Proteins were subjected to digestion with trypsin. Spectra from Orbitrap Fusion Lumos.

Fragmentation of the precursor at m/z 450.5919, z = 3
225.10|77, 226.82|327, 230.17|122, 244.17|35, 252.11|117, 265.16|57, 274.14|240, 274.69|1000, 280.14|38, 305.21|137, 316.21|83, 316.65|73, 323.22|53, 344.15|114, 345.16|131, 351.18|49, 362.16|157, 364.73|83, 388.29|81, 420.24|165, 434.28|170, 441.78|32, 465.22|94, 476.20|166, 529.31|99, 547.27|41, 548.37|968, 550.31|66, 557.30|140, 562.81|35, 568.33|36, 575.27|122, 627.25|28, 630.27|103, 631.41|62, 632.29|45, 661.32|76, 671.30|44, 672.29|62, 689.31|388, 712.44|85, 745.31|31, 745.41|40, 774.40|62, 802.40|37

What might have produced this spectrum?
SHHNVGGLPK[TMTpro]
How sure: 0.99

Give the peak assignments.
225.10  b2
252.11  int. HN
274.69  y2++
305.21  tag ion
316.65  b6++
344.15  b3-H2O
345.16  b7++
351.18  int. HNV
362.16  b3
476.20  b4
547.27  a5
548.37  y2
575.27  b5
632.29  b6
661.32  a7
671.30  b7-H2O
672.29  b7-NH3
689.31  b7
774.40  a8
802.40  b8

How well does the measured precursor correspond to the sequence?
The calculated m/z is 450.5918, so the error is +0.2 ppm.